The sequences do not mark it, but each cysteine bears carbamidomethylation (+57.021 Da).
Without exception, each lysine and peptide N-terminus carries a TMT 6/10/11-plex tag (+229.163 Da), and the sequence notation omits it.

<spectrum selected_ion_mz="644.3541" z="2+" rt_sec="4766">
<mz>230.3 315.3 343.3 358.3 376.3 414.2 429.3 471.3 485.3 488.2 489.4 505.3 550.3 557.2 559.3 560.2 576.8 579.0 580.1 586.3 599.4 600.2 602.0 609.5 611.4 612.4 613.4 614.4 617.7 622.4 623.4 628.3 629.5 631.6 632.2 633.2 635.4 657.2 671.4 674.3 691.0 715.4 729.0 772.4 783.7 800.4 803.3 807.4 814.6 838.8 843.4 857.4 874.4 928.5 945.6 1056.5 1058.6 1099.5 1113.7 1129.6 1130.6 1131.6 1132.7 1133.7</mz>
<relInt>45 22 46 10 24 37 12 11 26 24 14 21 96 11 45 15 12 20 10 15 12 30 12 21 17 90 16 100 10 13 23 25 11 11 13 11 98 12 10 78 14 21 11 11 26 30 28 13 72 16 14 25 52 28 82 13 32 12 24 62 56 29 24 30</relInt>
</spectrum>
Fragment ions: [(488.2, "y5"), (674.3, "y6"), (803.3, "y7"), (874.4, "y8"), (945.6, "y9"), (343.3, "b1"), (414.2, "b2"), (485.3, "b3"), (614.4, "b4"), (800.4, "b5"), (857.4, "b6"), (928.5, "b7"), (1056.5, "b8"), (1113.7, "b9"), (315.3, "a1"), (586.3, "a4"), (635.4, "precursor-H2O(2+)")]
Leading candidate: LAAEWGAQGR
ID confidence: 0.99
Elemental formula: C54[13C]4H91N16[15N]O16 | Error: +0.2 ppm | Share of listed intensity explained: 39% | Cleavages seen: 9 of 9 | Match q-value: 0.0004 | From protein: RAB36 member RAS oncogene family protein (PAPYR_5851, A0ABQ8UGS7) | Precursor neutral mass: 1286.694 Da | Residues whose order the peaks leave open: none

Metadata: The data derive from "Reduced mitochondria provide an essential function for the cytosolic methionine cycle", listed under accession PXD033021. The sample material stems from Paratrimastix pyriformis. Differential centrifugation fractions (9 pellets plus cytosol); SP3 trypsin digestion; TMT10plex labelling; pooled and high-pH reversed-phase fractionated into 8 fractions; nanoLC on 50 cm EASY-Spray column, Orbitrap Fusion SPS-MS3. Sample conditions: material: cells; tmt channels: differential centrifugation subcellular fractions (LOPIT). Enzyme: trypsin. Instrument: Orbitrap Fusion, CID. Fragments were measured at unit resolution, so match them within 0.5 m/z.